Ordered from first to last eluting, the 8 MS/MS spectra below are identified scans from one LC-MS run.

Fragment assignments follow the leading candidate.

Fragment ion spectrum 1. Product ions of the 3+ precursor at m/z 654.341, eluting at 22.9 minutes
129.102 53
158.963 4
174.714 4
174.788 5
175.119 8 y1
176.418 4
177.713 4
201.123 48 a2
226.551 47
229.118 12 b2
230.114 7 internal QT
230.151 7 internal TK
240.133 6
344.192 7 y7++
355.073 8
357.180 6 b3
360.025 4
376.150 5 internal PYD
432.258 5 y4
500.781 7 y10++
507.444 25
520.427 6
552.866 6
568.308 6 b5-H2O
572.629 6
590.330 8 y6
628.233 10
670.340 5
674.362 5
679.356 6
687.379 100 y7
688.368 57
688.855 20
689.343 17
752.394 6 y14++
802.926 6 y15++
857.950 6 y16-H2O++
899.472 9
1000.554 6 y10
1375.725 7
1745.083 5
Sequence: DIQTKPYDGQKPGTSGLR (90%)
Modified residues: none | Chemical formula: C84H137N25O29 | Monoisotopic mass: 1960.0014 Da | Explained intensity: 44% | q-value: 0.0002

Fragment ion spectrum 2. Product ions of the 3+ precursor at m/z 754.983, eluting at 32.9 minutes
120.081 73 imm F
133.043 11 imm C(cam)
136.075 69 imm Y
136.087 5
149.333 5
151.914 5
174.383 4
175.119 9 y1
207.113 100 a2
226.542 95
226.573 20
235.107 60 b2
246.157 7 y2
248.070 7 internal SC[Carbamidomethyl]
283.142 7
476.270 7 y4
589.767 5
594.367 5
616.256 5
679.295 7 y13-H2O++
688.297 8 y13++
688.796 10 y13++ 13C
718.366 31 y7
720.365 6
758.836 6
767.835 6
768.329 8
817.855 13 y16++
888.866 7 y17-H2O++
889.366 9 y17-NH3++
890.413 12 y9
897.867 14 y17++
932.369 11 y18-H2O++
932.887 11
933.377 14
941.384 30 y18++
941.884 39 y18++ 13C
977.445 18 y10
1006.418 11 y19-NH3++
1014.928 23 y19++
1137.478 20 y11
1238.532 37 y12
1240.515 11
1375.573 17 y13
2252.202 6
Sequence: AYFSC[Carbamidomethyl]TSAHTC[Carbamidomethyl]SGDGNAMVAR (99%)
Modified residues: carbamidomethylation on C5 and carbamidomethylation on C11 | Chemical formula: C91H139N29O33S3 | Monoisotopic mass: 2261.9252 Da | Explained intensity: 75% | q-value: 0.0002

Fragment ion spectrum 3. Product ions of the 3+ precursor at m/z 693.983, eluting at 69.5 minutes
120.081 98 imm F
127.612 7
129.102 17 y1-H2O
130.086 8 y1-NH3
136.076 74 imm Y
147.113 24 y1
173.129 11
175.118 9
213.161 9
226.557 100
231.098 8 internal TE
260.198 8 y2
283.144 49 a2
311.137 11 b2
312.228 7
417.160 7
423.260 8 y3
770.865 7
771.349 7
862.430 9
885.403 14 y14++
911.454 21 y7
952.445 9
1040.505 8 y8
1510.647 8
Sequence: FYTEFQSHEPEFDYLK (90%)
Modified residues: none | Chemical formula: C99H130N20O30 | Monoisotopic mass: 2078.9262 Da | Explained intensity: 65% | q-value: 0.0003

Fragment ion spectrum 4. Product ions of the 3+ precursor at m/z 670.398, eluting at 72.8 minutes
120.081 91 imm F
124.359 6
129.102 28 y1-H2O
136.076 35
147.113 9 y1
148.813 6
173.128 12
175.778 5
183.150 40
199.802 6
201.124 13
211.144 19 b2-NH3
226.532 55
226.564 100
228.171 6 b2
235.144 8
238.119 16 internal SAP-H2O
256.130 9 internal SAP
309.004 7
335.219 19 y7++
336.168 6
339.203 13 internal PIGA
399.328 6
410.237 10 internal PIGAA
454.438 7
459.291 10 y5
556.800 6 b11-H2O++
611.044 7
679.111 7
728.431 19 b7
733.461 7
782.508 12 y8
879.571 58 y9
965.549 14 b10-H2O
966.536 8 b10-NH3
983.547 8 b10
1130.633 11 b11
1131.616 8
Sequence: VKIQTSAPGTFPIPIGAALK (90%)
Modified residues: none | Chemical formula: C94H157N23O25 | Monoisotopic mass: 2008.1721 Da | Explained intensity: 52% | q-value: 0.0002

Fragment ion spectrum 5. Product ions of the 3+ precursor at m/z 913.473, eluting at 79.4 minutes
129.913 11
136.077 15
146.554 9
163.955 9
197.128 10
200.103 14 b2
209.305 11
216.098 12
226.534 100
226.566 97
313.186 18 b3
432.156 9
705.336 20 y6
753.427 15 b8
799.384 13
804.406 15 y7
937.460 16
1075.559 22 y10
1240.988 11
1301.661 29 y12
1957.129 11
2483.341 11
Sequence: AQLAVGNVLPVSQC[Carbamidomethyl]PEGTIVSNVEEK (90%)
Modified residues: carbamidomethylation on C14 | Chemical formula: C117H196N32O41S | Monoisotopic mass: 2737.3956 Da | Explained intensity: 28% | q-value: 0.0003

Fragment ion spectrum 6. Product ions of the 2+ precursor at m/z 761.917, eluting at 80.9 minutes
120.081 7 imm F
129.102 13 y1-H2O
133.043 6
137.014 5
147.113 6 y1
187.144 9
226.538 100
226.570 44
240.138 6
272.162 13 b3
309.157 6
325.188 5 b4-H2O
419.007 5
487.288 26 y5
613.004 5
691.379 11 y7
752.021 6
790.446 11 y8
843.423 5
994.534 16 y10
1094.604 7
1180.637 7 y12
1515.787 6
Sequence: TGIASVGFVGFPSVGK (90%)
Modified residues: none | Chemical formula: C71H111N17O20 | Monoisotopic mass: 1521.8191 Da | Explained intensity: 35% | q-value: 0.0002

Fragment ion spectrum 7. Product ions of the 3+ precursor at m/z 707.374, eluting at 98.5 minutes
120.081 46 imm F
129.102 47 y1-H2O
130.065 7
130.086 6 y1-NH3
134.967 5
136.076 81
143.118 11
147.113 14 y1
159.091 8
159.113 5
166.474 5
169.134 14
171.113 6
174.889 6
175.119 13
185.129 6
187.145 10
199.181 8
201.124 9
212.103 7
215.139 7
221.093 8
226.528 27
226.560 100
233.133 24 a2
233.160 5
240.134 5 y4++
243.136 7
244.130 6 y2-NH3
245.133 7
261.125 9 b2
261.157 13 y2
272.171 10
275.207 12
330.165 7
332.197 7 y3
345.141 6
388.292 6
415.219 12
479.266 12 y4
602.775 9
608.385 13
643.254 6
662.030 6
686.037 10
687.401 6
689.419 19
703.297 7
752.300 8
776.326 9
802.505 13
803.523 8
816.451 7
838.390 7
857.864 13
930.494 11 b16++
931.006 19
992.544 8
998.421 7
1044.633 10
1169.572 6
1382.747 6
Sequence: M[Oxidation]LNEDELRDALLLVFANK (90%)
Modified residues: oxidation on M1 | Chemical formula: C93H154N24O30S | Monoisotopic mass: 2119.0983 Da | Explained intensity: 25% | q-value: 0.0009

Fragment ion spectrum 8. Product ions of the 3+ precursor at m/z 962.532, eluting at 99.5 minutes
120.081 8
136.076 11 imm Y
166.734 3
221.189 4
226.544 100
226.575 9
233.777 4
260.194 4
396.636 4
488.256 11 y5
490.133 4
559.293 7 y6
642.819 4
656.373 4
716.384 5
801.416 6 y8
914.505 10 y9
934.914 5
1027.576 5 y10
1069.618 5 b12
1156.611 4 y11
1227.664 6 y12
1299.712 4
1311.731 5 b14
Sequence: VGAGAPVYLAAVLEYLAAEILELAGNAAR (90%)
Modified residues: none | Chemical formula: C132H213N33O39 | Monoisotopic mass: 2884.5698 Da | Explained intensity: 30% | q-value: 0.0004

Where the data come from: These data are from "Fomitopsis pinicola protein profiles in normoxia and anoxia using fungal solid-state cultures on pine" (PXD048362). Sampled organism(s): Fomitopsis pinicola. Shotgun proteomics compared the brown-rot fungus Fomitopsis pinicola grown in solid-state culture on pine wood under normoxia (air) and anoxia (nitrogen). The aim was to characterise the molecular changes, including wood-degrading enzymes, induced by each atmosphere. Protease: trypsin. Run on Orbitrap Exploris 480.